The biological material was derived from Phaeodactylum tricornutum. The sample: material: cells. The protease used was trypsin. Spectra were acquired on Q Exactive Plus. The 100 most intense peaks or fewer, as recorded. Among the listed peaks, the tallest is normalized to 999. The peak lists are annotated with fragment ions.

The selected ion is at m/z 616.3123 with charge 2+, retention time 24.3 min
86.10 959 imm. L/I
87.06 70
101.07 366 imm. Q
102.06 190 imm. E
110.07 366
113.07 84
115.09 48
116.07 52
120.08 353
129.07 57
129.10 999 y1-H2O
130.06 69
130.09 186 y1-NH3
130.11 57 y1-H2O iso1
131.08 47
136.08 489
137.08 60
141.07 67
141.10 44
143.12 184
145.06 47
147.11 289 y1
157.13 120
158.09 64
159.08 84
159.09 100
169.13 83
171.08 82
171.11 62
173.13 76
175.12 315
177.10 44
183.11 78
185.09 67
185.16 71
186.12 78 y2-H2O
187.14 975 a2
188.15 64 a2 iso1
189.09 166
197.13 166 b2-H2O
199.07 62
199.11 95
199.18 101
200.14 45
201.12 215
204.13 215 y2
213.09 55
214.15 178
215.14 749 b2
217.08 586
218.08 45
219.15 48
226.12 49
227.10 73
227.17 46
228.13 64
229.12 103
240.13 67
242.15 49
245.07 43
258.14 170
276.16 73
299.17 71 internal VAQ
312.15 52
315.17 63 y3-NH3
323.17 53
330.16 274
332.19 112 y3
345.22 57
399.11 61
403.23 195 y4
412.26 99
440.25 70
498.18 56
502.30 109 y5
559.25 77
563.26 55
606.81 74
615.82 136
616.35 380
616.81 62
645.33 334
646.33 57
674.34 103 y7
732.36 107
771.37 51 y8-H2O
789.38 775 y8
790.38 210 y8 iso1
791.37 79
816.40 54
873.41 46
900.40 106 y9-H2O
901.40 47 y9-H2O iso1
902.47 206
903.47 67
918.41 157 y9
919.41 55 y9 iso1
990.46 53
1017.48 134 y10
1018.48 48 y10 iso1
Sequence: TLVEN(+0.98)GDVAQGK - 99%
Molecular formula: C51H86N14O21 | Calculated monoisotopic mass: 1230.6092 Da | Mass error: +0.7 ppm | Intensity explained: 48% | Bond coverage: 9 of 11 | Protein match: Regulatory proteasome non-atpase subunit 12 (RPN12, B7FZY2) | Taxon: Phaeodactylum tricornutum | Residues whose order the peaks leave open: T1-L2, G6-D7